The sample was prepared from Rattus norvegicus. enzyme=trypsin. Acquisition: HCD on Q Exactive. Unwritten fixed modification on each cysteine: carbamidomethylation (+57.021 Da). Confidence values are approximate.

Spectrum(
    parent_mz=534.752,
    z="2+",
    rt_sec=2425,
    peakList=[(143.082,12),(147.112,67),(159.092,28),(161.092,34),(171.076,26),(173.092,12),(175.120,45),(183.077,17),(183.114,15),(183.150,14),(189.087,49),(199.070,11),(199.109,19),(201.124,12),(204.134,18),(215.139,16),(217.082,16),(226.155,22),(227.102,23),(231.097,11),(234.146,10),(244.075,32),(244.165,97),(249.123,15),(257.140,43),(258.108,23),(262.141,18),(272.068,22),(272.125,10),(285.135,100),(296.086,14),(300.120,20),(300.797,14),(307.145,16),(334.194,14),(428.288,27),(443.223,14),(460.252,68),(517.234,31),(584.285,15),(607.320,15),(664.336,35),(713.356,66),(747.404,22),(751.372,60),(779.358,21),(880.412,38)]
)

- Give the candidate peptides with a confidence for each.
  TSESGFPSTR
Confidence in the match: 99%
Close rivals: none in contention

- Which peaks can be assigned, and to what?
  {"161.092": "a2", "171.076": "b2-H2O", "175.120": "y1", "189.087": "b2", "300.120": "b3-H2O", "443.223": "y4-NH3", "460.252": "y4", "607.320": "y5", "664.336": "y6", "751.372": "y7", "880.412": "y8"}

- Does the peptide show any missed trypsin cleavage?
  The peptide contains none.

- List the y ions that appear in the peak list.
  y1, y4, y5, y6, y7 and y8.

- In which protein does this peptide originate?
  Coagulation factor XI (F11, A0A0G2K4I9), residues 259 to 268.